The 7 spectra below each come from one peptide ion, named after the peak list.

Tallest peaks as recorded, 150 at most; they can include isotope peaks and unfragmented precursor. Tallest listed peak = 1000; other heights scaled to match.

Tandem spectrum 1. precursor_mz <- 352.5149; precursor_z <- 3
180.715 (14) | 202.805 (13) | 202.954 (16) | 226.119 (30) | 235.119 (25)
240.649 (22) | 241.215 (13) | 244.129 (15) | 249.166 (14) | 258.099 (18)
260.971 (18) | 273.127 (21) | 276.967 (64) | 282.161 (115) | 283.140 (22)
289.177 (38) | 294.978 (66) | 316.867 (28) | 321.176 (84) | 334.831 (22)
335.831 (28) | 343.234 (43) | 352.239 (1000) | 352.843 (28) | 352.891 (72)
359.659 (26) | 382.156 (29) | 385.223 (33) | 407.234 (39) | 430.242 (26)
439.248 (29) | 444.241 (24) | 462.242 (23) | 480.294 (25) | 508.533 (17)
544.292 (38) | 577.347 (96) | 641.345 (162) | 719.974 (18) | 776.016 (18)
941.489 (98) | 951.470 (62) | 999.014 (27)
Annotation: 407.234 is y3; 544.292 is y4; 641.345 is y5; 321.176 is y5++; 385.223 is y6++; 941.489 is y8; 343.234 is y3-CH4SO; 480.294 is y4-CH4SO; 577.347 is y5-CH4SO; 289.177 is y5-CH4SO++; 462.242 is y8-H2O++; 382.156 is PHM[Oxidation] internal
Candidates:
#1 NGDKPHM[Oxidation]LK (prob. 99%)
Theoretical neutral mass: 1054.5230 Da
Share of listed intensity explained: 27%
Cleavages seen: 5 of 8
Precursor neutral mass: 1054.523 Da
Order taken from the database: G2-D3, M7-K9

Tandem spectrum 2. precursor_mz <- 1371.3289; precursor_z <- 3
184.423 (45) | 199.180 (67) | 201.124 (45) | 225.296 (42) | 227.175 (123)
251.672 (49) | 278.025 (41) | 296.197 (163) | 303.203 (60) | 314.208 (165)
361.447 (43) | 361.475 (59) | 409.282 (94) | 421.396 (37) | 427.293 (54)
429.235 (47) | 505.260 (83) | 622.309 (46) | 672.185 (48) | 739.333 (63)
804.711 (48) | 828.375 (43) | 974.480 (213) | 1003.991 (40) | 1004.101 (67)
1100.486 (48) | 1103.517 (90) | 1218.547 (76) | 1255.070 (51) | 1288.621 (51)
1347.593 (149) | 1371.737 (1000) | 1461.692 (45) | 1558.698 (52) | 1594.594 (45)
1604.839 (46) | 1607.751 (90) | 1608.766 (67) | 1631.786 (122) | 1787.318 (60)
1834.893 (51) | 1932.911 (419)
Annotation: 303.203 is y3; 505.260 is y5; 974.480 is y9; 1103.517 is y10; 1218.547 is y11; 1347.593 is y12; 1607.751 is y14; 1932.911 is y17; 1255.070 is y22++; 227.175 is b2; 314.208 is b3; 427.293 is b4; 296.197 is b3-H2O; 409.282 is b4-H2O; 199.180 is a2; 201.124 is LS internal; 429.235 is SILD internal; 1608.766 is y14 M+1
Candidates:
#1 LLSILDQTIDTYQVNEFADPIDFIEDEPKEDSDGVK (prob. 90%)
Theoretical neutral mass: 4110.9685 Da
Share of listed intensity explained: 48%
Cleavages seen: 12 of 35
Precursor neutral mass: 4110.965 Da
Order taken from the database: L5-V14, N15-D19, P20-D22, F23-I24, P28-D31, S32-D33, G34-K36

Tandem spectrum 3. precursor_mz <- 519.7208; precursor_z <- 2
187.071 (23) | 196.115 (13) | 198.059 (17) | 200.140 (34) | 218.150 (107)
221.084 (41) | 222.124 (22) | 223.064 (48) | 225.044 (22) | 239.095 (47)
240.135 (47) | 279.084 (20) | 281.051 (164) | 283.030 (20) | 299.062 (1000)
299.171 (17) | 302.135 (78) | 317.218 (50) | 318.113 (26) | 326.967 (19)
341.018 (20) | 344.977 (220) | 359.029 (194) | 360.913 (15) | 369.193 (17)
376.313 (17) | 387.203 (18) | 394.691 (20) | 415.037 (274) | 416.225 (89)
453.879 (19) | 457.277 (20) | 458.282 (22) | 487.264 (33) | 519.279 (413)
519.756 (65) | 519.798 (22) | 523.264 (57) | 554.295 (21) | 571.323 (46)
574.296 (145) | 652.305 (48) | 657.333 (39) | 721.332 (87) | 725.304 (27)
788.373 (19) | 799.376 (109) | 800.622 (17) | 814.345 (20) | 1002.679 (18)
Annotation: 416.225 is y4; 487.264 is y5; 574.296 is y6; 721.332 is y7; 187.071 is b2; 318.113 is b3; 657.333 is y7-CH4SO; 788.373 is y8-CH4SO
Candidates:
#1 DAMM[Oxidation]SAPGSR (prob. 90%)
Theoretical neutral mass: 1037.4270 Da
Share of listed intensity explained: 12%
Cleavages seen: 5 of 9
Precursor neutral mass: 1037.427 Da
Order taken from the database: D1-A2, P7-R10

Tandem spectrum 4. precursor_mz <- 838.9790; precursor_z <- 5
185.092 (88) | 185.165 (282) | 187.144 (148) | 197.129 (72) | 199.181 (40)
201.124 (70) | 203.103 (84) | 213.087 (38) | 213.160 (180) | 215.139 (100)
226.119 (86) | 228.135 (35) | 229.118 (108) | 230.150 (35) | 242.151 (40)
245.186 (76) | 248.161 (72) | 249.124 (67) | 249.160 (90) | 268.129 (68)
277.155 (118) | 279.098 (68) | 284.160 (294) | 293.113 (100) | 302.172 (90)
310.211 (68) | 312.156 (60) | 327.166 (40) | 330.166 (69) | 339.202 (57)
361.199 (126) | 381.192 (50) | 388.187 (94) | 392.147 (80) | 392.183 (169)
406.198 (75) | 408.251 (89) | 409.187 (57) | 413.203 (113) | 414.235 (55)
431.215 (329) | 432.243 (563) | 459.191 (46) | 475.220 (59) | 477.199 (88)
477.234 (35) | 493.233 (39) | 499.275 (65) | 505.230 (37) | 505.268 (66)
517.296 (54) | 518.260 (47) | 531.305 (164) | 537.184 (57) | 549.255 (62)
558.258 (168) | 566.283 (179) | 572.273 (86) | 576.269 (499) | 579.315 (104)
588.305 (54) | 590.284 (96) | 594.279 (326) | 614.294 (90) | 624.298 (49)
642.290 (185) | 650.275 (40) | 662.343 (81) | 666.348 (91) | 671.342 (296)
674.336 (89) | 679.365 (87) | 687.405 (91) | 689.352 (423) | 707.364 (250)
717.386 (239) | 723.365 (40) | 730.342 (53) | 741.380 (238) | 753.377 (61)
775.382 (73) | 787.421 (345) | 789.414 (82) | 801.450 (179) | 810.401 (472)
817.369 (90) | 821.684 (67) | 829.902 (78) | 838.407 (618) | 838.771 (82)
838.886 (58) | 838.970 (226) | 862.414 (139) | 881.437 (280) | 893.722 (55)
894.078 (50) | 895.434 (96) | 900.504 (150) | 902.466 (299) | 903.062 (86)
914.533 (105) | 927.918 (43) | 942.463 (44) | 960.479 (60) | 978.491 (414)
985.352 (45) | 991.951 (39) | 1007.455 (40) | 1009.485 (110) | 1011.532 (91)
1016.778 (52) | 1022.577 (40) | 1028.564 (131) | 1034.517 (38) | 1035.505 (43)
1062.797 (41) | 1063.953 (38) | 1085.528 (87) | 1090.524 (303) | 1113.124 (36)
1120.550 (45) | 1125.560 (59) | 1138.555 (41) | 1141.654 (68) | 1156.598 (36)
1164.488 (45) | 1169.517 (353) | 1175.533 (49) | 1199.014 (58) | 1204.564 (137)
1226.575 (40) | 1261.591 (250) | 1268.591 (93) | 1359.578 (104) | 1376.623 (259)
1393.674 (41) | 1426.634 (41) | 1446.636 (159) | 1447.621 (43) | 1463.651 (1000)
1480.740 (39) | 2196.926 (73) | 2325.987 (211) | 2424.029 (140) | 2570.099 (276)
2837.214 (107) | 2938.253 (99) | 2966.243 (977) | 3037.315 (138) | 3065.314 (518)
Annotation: 248.161 is y2; 432.243 is y4; 579.315 is y5; 666.348 is y6; 753.377 is y7; 810.401 is y8; 881.437 is y9; 978.491 is y10; 1125.560 is y11; 392.147 is b3; 505.230 is b4; 642.290 is b5; 1175.533 is b10; 927.918 is b15++; 991.951 is b16++; 2570.099 is b21; 903.062 is b22+++; 230.150 is y2-H2O; 414.235 is y4-H2O; 960.479 is y10-H2O; 249.124 is a2; 477.234 is a4; 614.294 is a5
Candidates:
#1 FEDIHPYSVSYSWDKQVEDEDHMEVFPAGSSFPSTK (prob. 90%)
Theoretical neutral mass: 4189.8528 Da
Share of listed intensity explained: 16%
Cleavages seen: 17 of 35
Precursor neutral mass: 4189.859 Da
Order taken from the database: F1-D3, P6-S10, Y11-K15, V17-D21, M23-V25, P33-S34, T35-K36

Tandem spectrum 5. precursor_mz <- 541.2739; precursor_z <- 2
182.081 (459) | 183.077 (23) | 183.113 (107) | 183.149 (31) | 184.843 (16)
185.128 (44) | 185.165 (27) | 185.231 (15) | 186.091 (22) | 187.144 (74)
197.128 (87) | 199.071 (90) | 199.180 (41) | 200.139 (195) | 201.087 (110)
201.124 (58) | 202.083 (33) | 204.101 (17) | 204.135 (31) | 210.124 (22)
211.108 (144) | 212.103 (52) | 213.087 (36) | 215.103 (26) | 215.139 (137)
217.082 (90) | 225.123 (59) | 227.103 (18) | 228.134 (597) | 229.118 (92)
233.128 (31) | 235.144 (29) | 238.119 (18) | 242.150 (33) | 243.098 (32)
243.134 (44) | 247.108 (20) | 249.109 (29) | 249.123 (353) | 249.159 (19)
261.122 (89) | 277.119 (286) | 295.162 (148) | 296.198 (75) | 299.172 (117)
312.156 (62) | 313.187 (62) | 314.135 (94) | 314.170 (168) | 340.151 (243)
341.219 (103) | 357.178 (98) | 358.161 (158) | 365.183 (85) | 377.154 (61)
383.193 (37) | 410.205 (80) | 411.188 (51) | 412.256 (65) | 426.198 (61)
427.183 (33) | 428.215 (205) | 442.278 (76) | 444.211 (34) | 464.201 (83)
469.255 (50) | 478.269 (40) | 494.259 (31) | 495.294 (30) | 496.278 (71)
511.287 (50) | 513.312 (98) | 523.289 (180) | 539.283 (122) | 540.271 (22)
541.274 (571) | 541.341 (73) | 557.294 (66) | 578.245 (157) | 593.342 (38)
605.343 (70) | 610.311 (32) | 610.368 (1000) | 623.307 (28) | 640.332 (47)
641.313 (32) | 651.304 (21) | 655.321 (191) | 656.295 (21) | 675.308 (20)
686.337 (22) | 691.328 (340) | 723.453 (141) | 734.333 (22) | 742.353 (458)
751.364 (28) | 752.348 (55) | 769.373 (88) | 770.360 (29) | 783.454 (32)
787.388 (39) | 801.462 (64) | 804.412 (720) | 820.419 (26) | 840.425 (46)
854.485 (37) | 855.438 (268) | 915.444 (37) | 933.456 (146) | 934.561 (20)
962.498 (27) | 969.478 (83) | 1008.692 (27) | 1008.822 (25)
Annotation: 182.081 is y1; 295.162 is y2; 243.134 is b2; 444.211 is b4; 557.294 is b5; 686.337 is b6; 787.388 is b7; 225.123 is b2-H2O; 312.156 is b3-H2O; 426.198 is b4-H2O; 427.183 is b4-NH3; 539.283 is b5-H2O; 769.373 is b7-H2O; 770.360 is b7-NH3; 215.139 is a2; 541.274 is parent++
Candidates:
#1 ELSNLETLY (prob. 90%)
Theoretical neutral mass: 1080.5339 Da
Share of listed intensity explained: 17%
Cleavages seen: 6 of 8
Precursor neutral mass: 1080.533 Da
Order taken from the database: E1-L2, S3-N4

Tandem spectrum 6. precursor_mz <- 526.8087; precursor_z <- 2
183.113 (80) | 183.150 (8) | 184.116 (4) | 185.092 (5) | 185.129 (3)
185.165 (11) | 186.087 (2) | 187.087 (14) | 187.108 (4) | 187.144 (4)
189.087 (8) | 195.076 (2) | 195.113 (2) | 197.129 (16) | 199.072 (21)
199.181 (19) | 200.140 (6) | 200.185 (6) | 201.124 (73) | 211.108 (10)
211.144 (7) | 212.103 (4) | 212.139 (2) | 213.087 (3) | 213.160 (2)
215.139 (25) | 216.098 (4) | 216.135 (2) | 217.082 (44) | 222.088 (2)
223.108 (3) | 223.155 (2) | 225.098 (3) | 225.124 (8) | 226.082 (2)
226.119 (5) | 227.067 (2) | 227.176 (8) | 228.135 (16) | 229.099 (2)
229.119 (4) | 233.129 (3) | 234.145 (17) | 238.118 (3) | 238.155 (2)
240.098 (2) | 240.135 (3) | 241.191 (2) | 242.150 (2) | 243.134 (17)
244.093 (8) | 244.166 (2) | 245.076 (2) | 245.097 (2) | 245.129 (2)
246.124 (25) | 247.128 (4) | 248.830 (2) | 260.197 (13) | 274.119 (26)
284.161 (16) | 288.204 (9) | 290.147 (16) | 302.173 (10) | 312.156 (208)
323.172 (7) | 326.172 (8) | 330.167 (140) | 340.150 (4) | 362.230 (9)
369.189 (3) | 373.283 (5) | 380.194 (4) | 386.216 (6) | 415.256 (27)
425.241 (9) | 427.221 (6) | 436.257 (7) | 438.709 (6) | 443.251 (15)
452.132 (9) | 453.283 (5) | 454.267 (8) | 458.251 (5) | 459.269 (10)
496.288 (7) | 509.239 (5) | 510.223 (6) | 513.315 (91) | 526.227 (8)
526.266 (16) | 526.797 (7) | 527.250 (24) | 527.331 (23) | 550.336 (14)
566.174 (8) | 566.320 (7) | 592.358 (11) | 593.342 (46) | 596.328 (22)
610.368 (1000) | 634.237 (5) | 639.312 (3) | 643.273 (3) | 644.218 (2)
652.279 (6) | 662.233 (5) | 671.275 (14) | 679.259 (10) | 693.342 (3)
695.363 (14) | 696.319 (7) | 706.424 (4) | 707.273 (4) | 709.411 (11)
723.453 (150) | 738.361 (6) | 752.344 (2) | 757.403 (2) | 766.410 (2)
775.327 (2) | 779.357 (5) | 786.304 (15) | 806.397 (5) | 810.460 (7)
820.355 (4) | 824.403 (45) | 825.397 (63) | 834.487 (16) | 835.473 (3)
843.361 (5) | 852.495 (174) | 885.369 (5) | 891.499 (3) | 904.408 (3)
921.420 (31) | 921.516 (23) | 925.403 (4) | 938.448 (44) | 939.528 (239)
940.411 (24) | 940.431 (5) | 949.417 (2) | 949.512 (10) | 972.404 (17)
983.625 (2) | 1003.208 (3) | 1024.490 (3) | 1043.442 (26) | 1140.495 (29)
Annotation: 288.204 is y2; 513.315 is y4; 610.368 is y5; 723.453 is y6; 362.230 is y6++; 852.495 is y7; 939.528 is y8; 201.124 is b2; 330.167 is b3; 443.251 is b4; 496.288 is y4-NH3; 593.342 is y5-NH3; 706.424 is y6-NH3; 834.487 is y7-H2O; 835.473 is y7-NH3; 921.516 is y8-H2O; 183.113 is b2-H2O; 312.156 is b3-H2O; 425.241 is b4-H2O; 302.173 is a3; 415.256 is a4; 183.150 is LP-CO internal; 189.087 is SE-CO internal; 195.113 is PP internal; 199.072 is SE-H2O internal; 211.144 is LP internal; 215.139 is EL-CO internal; 217.082 is SE internal; 225.124 is EL-H2O internal; 226.119 is PQ internal; 242.150 is QI internal; 243.134 is EL internal; 323.172 is PPQ internal; 427.221 is SELP internal; 436.257 is LPPQ internal; 184.116 is b2-H2O M+1
Candidates:
#1 ISELPPQIR (prob. 99%)
Theoretical neutral mass: 1051.6026 Da
Share of listed intensity explained: 71%
Cleavages seen: 6 of 8
Precursor neutral mass: 1051.603 Da
Order taken from the database: P6-Q7, I8-R9

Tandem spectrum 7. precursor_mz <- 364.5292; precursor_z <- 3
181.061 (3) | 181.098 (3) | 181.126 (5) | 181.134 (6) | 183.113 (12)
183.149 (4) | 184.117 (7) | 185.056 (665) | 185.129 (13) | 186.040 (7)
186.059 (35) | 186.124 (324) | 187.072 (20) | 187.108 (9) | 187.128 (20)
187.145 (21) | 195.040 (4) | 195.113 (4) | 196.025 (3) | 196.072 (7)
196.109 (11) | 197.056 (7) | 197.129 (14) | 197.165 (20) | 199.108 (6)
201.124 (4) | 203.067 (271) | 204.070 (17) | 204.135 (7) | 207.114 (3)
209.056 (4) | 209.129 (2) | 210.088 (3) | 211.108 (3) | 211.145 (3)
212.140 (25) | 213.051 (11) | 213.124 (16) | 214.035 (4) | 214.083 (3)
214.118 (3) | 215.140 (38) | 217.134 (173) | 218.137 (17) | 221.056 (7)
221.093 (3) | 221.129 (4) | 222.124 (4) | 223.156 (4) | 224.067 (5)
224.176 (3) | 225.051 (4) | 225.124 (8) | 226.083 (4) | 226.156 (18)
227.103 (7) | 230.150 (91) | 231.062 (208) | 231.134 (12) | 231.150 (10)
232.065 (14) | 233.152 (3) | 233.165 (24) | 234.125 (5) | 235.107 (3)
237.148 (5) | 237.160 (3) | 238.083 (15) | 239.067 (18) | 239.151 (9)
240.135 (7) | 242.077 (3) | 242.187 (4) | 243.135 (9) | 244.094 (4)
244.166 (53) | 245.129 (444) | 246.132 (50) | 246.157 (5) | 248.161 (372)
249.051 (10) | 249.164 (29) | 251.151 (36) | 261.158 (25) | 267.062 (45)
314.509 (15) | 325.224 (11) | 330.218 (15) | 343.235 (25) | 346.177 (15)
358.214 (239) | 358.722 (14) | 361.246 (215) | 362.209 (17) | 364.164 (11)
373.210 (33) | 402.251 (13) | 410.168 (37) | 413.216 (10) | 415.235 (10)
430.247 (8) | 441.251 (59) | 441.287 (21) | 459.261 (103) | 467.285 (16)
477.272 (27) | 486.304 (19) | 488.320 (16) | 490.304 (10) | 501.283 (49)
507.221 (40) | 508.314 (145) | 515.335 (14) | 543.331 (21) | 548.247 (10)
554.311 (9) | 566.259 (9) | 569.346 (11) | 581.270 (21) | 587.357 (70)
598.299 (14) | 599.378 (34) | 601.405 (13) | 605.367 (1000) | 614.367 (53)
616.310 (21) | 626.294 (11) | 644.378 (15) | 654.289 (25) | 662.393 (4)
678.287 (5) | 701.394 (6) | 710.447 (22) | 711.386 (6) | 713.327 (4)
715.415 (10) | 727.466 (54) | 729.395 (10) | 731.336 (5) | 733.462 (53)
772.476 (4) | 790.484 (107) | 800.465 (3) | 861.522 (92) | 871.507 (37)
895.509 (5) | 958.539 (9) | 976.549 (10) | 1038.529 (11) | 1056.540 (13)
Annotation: 248.161 is y2; 361.246 is y3; 181.126 is y3++; 508.314 is y4; 605.367 is y5; 733.462 is y6; 790.484 is y7; 861.522 is y8; 976.549 is y9; 231.062 is b2; 731.336 is b7; 230.150 is y2-H2O; 231.134 is y2-NH3; 343.235 is y3-H2O; 490.304 is y4-H2O; 587.357 is y5-H2O; 358.722 is y6-NH3++; 772.476 is y7-H2O; 958.539 is y9-H2O; 213.051 is b2-H2O; 235.107 is b5-H2O++; 566.259 is b6-H2O; 713.327 is b7-H2O; 203.067 is a2; 186.124 is GK internal; 187.072 is DA internal; 187.145 is IT-CO internal; 197.129 is IT-H2O internal; 215.140 is IT internal; 217.134 is PF-CO internal; 226.156 is KP internal; 233.165 is FI-CO internal; 244.094 is DAG internal; 245.129 is PF internal; 261.158 is FI internal; 358.214 is PFI internal; 362.209 is FIT internal; 430.247 is GKPF internal; 459.261 is PFIT internal; 187.128 is GK internal M+1; 204.070 is a2 M+1; 218.137 is PF-CO internal M+1; 232.065 is b2 M+1; 246.132 is PF internal M+1; 249.164 is y2 M+1
Candidates:
#1 DDAGKPFITK (prob. 99%)
Theoretical neutral mass: 1090.5659 Da
Share of listed intensity explained: 68%
Cleavages seen: 8 of 9
Precursor neutral mass: 1090.566 Da
Order taken from the database: T9-K10

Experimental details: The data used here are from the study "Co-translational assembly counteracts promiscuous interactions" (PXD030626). Source species: Saccharomyces cerevisiae. The enzyme used for digestion was trypsin. Instrument = Orbitrap Fusion Lumos. These are deconvoluted peaks, so an ion of higher charge, the precursor included, can appear at its 1+ m/z.